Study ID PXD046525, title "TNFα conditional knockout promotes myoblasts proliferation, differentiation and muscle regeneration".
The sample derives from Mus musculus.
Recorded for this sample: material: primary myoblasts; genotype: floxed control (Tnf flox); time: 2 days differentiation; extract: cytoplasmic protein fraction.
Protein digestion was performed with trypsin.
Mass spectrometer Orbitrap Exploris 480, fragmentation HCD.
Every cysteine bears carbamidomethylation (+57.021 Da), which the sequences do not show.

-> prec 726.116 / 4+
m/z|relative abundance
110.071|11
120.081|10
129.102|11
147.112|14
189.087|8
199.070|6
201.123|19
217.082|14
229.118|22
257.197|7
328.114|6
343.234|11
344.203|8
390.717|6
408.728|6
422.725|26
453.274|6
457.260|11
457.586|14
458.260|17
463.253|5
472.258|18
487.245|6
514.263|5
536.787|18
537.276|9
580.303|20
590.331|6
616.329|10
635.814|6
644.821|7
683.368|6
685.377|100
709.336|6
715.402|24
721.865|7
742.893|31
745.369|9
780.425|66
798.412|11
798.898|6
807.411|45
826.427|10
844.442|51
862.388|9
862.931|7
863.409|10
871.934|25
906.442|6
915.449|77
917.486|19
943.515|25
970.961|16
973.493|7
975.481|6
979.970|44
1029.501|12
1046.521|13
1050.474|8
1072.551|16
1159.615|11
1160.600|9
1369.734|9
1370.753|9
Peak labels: 110.071 [Imm-H]; 129.102 [b2++]; 147.112 [y1+]; 189.087 [internal ES-CO]; 199.070 [internal ES-H2O]; 201.123 [internal EV-CO]; 217.082 [internal ES]; 229.118 [internal EV]; 257.197 [b2+]; 343.234 [y3+]; 390.717 [y7++]; 422.725 [b7++]; 453.274 [internal PILE]; 457.260 [y12+++]; 463.253 [b8-H2O++]; 472.258 [b8++]; 536.787 [b9++]; 580.303 [b10++]; 590.331 [internal PILEH]; 616.329 [b5+]; 635.814 [b11-H2O++]; 644.821 [b11++]; 683.368 [y6+]; 685.377 [y12++]; 709.336 [b12++]; 715.402 [b6+]; 721.865 [precursor-NH3++++]; 742.893 [y13++]; 780.425 [y7+]; 798.412 [y14-H2O++]; 798.898 [y14-NH3++]; 807.411 [y14++]; 826.427 [b7-H2O+]; 844.442 [b7+]; 863.409 [b15-NH3++]; 871.934 [b15++]; 906.442 [y16-H2O++]; 915.449 [y16++]; 917.486 [y8+]; 943.515 [b8+]; 970.961 [y17-H2O++]; 979.970 [y17++]; 1029.501 [y18++]; 1046.521 [y9+]; 1072.551 [b9+]; 1159.615 [y10+]; 1369.734 [y12+]
First choice: KKTEEVEVESEEDPILEHPPENPVK
Match probability: 0.99
Chemical formula: C126H201N31O47; Protein match: Protein IMPACT (Impact, O55091); Order taken from the database: T3-E5, P14-I15, P20-N22, P23-V24